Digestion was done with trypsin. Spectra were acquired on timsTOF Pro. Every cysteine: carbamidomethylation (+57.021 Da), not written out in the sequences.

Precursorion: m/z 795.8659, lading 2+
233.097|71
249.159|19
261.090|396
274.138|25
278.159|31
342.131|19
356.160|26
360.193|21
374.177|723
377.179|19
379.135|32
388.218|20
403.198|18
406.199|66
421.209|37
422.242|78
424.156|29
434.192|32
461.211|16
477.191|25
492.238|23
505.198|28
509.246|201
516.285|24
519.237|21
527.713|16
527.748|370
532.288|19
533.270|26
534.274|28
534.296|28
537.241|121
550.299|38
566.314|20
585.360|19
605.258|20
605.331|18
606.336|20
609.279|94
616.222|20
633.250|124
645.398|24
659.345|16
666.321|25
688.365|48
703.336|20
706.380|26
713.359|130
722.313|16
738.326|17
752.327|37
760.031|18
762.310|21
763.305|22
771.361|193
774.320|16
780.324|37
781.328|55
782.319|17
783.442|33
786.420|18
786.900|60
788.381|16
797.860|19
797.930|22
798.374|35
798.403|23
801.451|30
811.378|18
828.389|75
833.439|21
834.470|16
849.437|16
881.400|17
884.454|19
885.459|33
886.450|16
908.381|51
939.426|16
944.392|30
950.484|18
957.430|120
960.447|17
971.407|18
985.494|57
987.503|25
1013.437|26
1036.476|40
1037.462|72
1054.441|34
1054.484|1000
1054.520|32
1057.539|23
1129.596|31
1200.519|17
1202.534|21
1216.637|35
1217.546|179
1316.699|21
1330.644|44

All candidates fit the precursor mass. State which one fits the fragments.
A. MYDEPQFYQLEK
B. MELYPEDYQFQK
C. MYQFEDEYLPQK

(B)
Matched ions (b and y): 0 for A, 13 for B and 0 for C.

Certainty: 0.99
Assigned peaks: 1054.484: y8, 374.177: b3, 261.090: b2, 527.748: y8++, 509.246: a4, 1217.546: y9, 713.359: y5, 633.250: int PEDYQ, 537.241: b4, 957.430: y7, 609.279: y9++, 422.242: y3, 828.389: y6, 1037.462: y8-NH3, 233.097: a2, 406.199: int ELY, 1330.644: y10, 1036.476: y8-H2O, 550.299: y4, 780.324: int PEDYQF, 533.270: y4-NH3, 356.160: b3-H2O, 519.237: b4-H2O, 532.288: y4-H2O, 342.131: int PED, 811.378: y6-NH3, 1200.519: y9-NH3, 939.426: y7-H2O